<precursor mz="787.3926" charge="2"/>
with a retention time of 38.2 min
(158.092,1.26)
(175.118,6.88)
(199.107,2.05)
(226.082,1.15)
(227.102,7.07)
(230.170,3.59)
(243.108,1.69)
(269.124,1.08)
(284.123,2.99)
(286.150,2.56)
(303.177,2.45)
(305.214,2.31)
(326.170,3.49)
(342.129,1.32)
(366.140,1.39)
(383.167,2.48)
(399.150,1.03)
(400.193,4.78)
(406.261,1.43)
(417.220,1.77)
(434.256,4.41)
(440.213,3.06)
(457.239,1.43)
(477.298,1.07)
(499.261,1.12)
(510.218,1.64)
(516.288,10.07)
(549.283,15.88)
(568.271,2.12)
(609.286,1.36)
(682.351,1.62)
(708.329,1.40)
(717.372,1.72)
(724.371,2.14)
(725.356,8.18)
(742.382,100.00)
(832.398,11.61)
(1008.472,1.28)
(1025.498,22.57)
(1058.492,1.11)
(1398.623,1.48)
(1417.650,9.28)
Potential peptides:
- (tmtpro)-EDPADPEVNQR: 99%
PTMs: a TMTpro tag on the N-terminus; Elemental formula: C59[13C]7H105N17[15N]2O25; Calculated mass: 1572.7705 Da; Precursor mass error: +0.1 ppm; Matched intensity: 90%; Cleavages seen: 8 of 10; Source protein: KN motif and ankyrin repeat domain-containing protein 2 (Kank2, Q8BX02); Location: 480-490; Observed mass: 1572.771 Da; Order not shown by the fragments: P3-A4, P6-E7
Fragment matches:
158.09 → y1-NH3
175.12 → y1
199.11 → int. PE-CO
227.10 → int. PE
243.11 → int. NQ
284.12 → int. DPA
286.15 → y2-NH3
303.18 → y2
305.21 → whole tag
326.17 → int. PEV
342.13 → int. DPE
399.15 → int. DPAD
400.19 → y3-NH3
406.26 → a1
417.22 → y3
434.26 → b1
440.21 → int. PEVN
499.26 → y4-NH3
510.22 → int. PADPE
516.29 → y4
549.28 → b2
568.27 → int. PEVNQ
609.29 → int. PADPEV
717.37 → b4
724.37 → y6-H2O
725.36 → y6-NH3
742.38 → y6
832.40 → b5
1008.47 → y9-NH3
1025.50 → y9
1058.49 → b7

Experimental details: Sampled organism(s): Mus musculus. Conditions of this sample: material: chondrocytes; extract: total protein (unenriched); fraction: 11. Proteins were cut into peptides with trypsin. The measurements were made on Orbitrap Fusion Lumos.